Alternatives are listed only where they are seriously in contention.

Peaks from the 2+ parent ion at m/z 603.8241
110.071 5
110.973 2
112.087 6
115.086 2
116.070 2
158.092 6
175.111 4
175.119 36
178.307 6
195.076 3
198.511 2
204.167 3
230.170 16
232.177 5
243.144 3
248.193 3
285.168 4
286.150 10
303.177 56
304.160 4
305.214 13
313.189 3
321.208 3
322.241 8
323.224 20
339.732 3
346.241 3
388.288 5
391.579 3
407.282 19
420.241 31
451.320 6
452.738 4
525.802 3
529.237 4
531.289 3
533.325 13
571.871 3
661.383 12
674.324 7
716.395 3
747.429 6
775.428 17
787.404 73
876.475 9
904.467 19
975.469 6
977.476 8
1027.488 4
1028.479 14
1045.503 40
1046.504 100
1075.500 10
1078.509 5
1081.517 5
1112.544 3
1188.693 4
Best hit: (tmtpro)-DLAGNEQR [very strong]
Mods: a TMTpro tag on the N-terminus
Formula: C43[13C]7H84N14[15N]2O18
Matched intensity: 48%
Backbone bonds with an ion: 6 of 7
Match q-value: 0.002
Source protein: P2X purinoceptor 4 (P2rx4, Q9JJX6)
Position in protein: 302-309
Taxon: Mus musculus
Neutral mass: 1205.634 Da
Residues whose order the peaks leave open: A3-G4
Marked peaks:
175.119: y1
303.177: y2
674.324: y6
787.404: y7
420.241: b1
533.325: b2
661.383: b4
775.428: b5
904.467: b6
158.092: y1-NH3
285.168: y2-H2O
286.150: y2-NH3
529.237: y4-NH3
747.429: a5
876.475: a6
112.087: immonium R-NH3
305.214: intact tag

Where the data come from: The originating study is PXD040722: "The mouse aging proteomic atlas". The sample was taken from Mus musculus. Experimental condition: strain: C57BL/6J; genotype: wild type; mixed in run: ages 6, 15, 24 and 30 months. The enzyme used for digestion was trypsin. Spectrometer: Orbitrap Fusion Lumos.